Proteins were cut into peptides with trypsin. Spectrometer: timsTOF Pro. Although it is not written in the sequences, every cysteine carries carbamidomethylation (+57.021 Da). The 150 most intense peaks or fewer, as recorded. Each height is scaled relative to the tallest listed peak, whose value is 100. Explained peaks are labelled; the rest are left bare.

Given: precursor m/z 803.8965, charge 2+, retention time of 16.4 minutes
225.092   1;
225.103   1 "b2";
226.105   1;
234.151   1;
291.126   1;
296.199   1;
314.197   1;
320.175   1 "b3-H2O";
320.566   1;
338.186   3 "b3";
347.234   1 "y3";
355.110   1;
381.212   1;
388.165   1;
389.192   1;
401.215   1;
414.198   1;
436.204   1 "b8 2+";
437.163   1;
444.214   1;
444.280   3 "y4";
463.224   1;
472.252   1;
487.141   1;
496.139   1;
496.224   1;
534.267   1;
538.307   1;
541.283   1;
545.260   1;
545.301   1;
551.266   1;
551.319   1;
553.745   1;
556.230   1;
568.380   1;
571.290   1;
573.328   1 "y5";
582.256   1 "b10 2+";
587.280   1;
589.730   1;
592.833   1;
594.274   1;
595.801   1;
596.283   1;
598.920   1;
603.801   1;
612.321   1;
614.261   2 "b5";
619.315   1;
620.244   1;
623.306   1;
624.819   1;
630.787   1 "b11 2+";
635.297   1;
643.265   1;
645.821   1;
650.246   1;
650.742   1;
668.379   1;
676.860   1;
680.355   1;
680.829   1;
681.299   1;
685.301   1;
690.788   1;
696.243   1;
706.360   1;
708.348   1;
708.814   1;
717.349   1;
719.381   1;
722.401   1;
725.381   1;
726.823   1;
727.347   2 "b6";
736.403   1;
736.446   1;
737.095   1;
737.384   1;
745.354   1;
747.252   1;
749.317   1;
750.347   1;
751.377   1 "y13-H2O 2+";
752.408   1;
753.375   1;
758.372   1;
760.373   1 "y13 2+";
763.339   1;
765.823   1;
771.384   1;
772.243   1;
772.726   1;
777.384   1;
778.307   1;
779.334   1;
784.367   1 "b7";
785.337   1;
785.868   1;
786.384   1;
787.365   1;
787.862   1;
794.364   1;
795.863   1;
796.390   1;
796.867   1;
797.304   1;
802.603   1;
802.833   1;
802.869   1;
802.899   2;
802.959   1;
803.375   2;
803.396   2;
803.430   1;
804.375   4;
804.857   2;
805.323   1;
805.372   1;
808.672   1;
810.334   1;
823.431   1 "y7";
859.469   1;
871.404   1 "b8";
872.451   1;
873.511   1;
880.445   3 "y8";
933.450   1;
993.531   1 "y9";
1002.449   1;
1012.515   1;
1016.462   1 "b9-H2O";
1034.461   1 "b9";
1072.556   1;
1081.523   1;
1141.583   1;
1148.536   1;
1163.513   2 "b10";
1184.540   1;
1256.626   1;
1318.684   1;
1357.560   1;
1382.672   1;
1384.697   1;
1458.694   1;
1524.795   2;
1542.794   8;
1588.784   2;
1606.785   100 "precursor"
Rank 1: SHLEM(ox)IGSYEPISK
Assignment confidence: 90%
Cleavages seen: 10 of 13 | Order not fixed by the main ion series: E4-M5, I12-K14